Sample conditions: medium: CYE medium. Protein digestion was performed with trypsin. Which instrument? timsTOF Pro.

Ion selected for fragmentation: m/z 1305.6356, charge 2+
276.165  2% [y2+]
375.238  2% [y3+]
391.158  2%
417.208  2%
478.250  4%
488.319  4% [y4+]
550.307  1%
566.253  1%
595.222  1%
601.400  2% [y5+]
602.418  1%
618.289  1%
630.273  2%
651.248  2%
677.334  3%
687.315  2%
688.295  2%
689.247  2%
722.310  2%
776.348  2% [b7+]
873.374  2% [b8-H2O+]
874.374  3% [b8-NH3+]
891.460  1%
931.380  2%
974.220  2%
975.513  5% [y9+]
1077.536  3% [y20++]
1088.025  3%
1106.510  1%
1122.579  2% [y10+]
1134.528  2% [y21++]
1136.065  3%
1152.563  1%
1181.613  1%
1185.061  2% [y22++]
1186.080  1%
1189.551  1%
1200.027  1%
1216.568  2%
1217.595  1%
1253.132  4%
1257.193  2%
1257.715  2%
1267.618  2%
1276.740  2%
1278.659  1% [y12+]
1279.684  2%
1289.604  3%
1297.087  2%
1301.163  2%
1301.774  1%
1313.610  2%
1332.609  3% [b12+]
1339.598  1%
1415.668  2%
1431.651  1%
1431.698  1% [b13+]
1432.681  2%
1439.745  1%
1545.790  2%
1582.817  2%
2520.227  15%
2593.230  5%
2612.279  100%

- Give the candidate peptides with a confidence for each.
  {"QLTNGDFDVNDLVGFSGDDIIVTR": "secure"}

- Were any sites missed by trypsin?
  No missed sites.

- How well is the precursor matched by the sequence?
  That is an error of -1.6 ppm, since the calculated m/z is 1305.6377.

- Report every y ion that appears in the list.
  y2, y3, y4, y5, y9, y10, y12, y20, y21 and y22.

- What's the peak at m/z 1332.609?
  Ion: b12+. m/z: 1332.609. Corresponds to the first 12 residues (QLTNGDFDVNDL), charge 1+.